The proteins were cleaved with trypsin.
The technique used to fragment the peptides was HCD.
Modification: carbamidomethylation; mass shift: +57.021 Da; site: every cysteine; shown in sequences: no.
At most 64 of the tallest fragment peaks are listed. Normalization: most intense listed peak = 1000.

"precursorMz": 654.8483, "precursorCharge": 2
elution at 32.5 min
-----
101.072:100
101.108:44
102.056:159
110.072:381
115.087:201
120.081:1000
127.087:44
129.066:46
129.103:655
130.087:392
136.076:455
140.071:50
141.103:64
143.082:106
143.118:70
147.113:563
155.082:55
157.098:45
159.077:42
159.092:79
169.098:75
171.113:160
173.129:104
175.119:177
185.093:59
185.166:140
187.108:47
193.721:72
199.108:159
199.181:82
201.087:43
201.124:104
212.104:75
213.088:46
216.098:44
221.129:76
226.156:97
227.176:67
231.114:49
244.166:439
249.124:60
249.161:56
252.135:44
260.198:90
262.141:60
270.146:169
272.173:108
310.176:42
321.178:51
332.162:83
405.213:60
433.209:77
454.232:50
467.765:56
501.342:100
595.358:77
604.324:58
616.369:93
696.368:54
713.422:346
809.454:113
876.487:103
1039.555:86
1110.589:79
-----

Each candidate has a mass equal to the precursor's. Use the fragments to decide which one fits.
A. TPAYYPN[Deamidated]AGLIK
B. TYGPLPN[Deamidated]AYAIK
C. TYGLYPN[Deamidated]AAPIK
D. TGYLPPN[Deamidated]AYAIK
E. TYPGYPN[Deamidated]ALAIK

Option A, TPAYYPN[Deamidated]AGLIK. Match counts for b and y ions: 12 for A, 3 for B, 3 for C, 4 for D and 3 for E.

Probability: 99%
Annotation: 147.11 = y1 +K, 260.20 = y2 +I, 501.34 = y5 +AGL, 616.37 = y6 +N[Deamidated], 713.42 = y7 +P, 876.49 = y8 +Y, 1039.56 = y9 +Y, 1110.59 = y10 +A, 604.32 = y11^2+ +P, 199.11 = b2 +TP, 270.15 = b3 +A, 433.21 = b4 +Y, 129.10 = y1-H2O, 130.09 = y1-NH3, 252.14 = b3-H2O, 171.11 = a2, 405.21 = a4, 332.16 = internal PAY, 454.23 = internal PN[Deamidated]AGL, 101.11 = imm. K, 136.08 = imm. Y